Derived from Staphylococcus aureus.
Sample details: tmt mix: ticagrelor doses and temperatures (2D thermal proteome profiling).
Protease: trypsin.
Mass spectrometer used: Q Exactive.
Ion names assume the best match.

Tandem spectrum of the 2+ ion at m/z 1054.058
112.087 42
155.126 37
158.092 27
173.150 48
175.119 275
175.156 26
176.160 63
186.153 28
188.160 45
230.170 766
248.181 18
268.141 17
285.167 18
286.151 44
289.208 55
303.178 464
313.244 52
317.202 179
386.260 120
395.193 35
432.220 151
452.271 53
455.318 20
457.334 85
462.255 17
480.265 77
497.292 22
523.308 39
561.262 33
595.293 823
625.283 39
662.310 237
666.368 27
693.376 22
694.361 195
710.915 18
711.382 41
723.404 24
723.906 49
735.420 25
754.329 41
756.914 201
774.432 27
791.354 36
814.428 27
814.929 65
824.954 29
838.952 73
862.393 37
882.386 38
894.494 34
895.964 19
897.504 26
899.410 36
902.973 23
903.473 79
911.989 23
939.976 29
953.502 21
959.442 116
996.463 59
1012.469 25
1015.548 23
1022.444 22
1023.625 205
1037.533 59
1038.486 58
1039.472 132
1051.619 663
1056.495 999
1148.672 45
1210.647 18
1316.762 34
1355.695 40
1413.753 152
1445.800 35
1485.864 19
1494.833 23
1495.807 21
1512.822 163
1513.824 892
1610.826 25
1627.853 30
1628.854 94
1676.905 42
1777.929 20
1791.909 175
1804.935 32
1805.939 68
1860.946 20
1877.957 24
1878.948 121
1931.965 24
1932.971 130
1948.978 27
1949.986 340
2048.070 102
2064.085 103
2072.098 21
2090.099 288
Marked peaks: [(175.119, "y1+ +R"), (303.178, "y2+ +Q"), (432.220, "y3+ +E"), (561.262, "y4+ +E"), (662.310, "y5+ +T"), (791.354, "y6+ +E"), (862.393, "y7+ +A"), (959.442, "y8+ +P"), (1056.495, "y9+ +P"), (1413.753, "y10+ +K[+229.1629]"), (1512.822, "y11+ +V"), (756.914, "y11++"), (1627.853, "y12+ +D"), (814.428, "y12++"), (895.964, "y13++ +Y"), (317.202, "b1+ +[+229.1629]-S"), (480.265, "b2+ +Y"), (595.293, "b3+ +D"), (694.361, "b4+ +V"), (1051.619, "b5+ +K[+229.1629]"), (1148.672, "b6+ +P"), (1316.762, "b8+ +PA"), (1445.800, "b9+ +E"), (723.404, "b9++"), (1804.935, "b12+ +TEE"), (902.973, "b12++"), (158.092, "y1-NH3+"), (285.167, "y2-H2O+"), (286.151, "y2-NH3+"), (1038.486, "y9-H2O+"), (1039.472, "y9-NH3+"), (1495.807, "y11-NH3+"), (1610.826, "y12-NH3+"), (462.255, "b2-H2O+"), (289.208, "a1+"), (452.271, "a2+"), (666.368, "a4+"), (1023.625, "a5+"), (395.193, "internal-PPAE"), (455.318, "internal-K[+229.1629]P"), (457.334, "internal-VK[+229.1629]"), (625.283, "internal-PPAETE"), (735.420, "internal-YDVK[+229.1629]"), (112.087, "imm. R-NH3"), (230.170, "intact tag"), (1805.939, "b12+ iso1")]
Likeliest peptide: [+229.1629]-SYDVK[+229.1629]PPAETEEQR (confidence 99%)
Mods: a TMT 6/10/11-plex tag on the N-terminus and a TMT 6/10/11-plex tag on K5 | Monoisotopic mass: 2106.0999 Da | Source protein: 2,3-bisphosphoglycerate-dependent phosphoglycerate mutase (gpmA, P65708) | Species: Staphylococcus aureus | Residues the ladder does not order: none